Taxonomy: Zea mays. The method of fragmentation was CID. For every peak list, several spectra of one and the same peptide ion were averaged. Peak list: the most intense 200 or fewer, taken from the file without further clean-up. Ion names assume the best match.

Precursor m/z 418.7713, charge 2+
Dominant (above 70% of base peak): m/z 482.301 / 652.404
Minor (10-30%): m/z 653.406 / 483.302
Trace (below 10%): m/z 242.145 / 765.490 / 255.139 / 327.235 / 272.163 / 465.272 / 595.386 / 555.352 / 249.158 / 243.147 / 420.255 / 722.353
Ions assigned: 482.301 = y(4), 652.404 = y(6), 653.406 = y(6) iso1, 483.302 = y(4) iso1, 242.145 = b(3), 765.490 = y(7), 255.139 = y(2)-NH3, 272.163 = y(2), 465.272 = y(4)-NH3, 595.386 = y(5), 243.147 = b(3) iso1
Suggested sequence: ALGIPLPR (99%)
Chemical formula: C39H69N11O9; Matched intensity: 95%; Cleavages seen: 5 of 7; Source protein: Tau-cadinol synthase (TPS7, Q5GJ59); Protein's organism: Zea mays; Order not fixed by the main ion series: P5-L6, P7-R8